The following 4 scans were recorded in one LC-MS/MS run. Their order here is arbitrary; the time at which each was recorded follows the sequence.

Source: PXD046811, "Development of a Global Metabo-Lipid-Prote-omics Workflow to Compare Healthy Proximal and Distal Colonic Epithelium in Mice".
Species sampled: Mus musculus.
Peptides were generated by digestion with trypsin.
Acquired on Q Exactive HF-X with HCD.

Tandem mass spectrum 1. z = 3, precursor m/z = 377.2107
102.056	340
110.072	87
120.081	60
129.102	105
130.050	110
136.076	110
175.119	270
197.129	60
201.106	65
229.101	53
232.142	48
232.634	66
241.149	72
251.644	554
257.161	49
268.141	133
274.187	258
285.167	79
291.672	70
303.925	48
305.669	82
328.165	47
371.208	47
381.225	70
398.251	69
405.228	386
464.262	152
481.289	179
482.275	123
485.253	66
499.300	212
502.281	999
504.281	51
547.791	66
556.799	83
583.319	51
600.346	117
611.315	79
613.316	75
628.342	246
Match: QRLTEPMVR (prob. 99%)
Fragment matches: 502.28: y4, 251.64: y4(2+), 405.23: y3, 102.06: Imm-E, 175.12: y1, 274.19: y2, 628.34: b5, 499.30: b4, 481.29: b4-H2O, 268.14: b2-NH3, 482.28: b4-NH3, 600.35: a5, 305.67: b5-H2O(2+), 285.17: b2, 611.32: b5-NH3, 613.32: y5-H2O, 241.15: b4-H2O(2+), 381.23: b3-NH3, 398.25: b3, 485.25: y4-NH3, 201.11: int PM-CO, 229.10: int PM, 257.16: y2-NH3, 371.21: precursor-H2O(3+)
RT (min): 41.9

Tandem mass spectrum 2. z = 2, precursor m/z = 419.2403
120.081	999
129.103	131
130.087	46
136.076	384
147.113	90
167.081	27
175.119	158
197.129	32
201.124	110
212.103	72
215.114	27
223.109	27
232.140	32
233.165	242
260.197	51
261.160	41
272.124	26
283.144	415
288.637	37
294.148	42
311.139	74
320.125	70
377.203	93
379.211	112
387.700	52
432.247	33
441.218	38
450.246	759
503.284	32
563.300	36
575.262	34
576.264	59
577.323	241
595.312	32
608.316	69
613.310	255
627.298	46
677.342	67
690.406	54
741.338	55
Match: FLSITEK (prob. 98%)
Fragment matches: 120.08: Imm-F, 233.17: a2, 577.32: y5, 129.10: y1-H2O, 377.20: y3, 147.11: y1, 690.41: y6, 130.09: y1-NH3, 261.16: b2
RT (min): 59.6

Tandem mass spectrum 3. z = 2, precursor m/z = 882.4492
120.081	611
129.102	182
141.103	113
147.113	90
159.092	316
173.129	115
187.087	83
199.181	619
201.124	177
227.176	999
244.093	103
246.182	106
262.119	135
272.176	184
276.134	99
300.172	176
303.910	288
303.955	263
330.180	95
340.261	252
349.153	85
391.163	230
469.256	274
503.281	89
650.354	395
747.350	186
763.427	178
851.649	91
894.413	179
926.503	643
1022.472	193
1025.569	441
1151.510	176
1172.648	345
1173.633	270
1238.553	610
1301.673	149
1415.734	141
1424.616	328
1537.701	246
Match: IILWSEQFYDFFR (prob. 90%)
Fragment matches: 227.18: b2, 199.18: a2, 120.08: Imm-F, 1238.55: y9, 1424.62: y10, 159.09: Imm-W, 469.26: y3, 340.26: b3, 1537.70: y11, 1022.47: y7, 747.35: y5, 272.18: int LW-CO, 894.41: y6, 300.17: int LW, 1151.51: y8, 276.13: int QF
Apparently also in the isolation window: ISFNEFVYIFQEVK/2 at m/z 881.96, with 147.11: y1, 201.12: b2, 246.18: y2, 503.28: y4, 650.35: y5, 926.50: y7, 1025.57: y8, 1301.67: y10
RT (min): 124.3

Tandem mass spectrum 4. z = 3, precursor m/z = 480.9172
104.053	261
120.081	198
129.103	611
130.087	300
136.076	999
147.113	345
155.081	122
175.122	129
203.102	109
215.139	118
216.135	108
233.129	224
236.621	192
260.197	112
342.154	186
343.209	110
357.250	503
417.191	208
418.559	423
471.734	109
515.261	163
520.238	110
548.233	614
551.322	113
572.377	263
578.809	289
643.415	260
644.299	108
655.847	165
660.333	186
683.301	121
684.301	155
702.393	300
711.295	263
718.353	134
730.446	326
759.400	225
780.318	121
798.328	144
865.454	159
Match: MREMYSASKPLK (prob. 99%)
Fragment matches: 136.08: Imm-Y, 548.23: b4, 129.10: y1-H2O, 357.25: y3, 147.11: y1, 730.45: y7, 130.09: y1-NH3, 711.30: b5, 572.38: y5, 104.05: Imm-M, 643.42: y6, 417.19: b3, 798.33: b6, 780.32: b6-H2O, 683.30: a5, 260.20: y2, 520.24: a4, 216.14: int SK
RT (min): 37.0